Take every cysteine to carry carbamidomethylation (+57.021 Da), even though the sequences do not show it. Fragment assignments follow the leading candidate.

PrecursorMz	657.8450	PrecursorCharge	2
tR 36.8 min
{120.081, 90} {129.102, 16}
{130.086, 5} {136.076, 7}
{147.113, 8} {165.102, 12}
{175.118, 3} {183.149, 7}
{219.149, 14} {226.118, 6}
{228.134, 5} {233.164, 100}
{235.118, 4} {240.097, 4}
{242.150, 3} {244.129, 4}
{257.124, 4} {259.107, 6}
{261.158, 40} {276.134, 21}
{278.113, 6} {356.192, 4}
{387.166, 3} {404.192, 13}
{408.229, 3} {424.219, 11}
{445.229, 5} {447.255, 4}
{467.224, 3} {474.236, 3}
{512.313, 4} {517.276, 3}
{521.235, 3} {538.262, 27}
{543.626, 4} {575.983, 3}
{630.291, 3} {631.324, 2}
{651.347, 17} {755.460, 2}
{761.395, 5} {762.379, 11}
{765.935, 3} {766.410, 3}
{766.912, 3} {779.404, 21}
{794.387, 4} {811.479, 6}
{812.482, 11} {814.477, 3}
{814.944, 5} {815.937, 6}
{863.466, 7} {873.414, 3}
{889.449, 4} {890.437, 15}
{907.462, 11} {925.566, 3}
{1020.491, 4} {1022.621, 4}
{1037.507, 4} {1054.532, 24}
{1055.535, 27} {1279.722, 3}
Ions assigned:
233.164 → a2
120.081 → imm. F
261.158 → b2
538.262 → y4
1055.535 → b8 13C
1054.532 → b8
779.404 → y6
276.134 → int(FQ)
651.347 → y5
129.102 → y1-H2O
890.437 → y7-NH3
404.192 → int(FQQ)
907.462 → y7
424.219 → y3
762.379 → y6-NH3
147.113 → y1
136.076 → imm. Y
278.113 → int(NY)
228.134 → int(IN)
130.086 → y1-NH3
257.124 → int(QQ)
1037.507 → b8-NH3
244.129 → y2-NH3
356.192 → int(QIN)
521.235 → y4-NH3
517.276 → int(IFQQ)
408.229 → b3
242.150 → int(QI)
Call: FIFQQINYNK
Assignment confidence: almost certain
Formula: C63H91N15O16
Theoretical neutral mass: 1313.6768 Da
Error: -1.0 ppm
Share of listed intensity explained: 75%
Bonds covered: 8 of 9
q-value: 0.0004
Neutral mass: 1313.675 Da
Stretches of unproven order: F1-I2

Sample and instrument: Proteins were digested with trypsin. Data were collected on Orbitrap Fusion.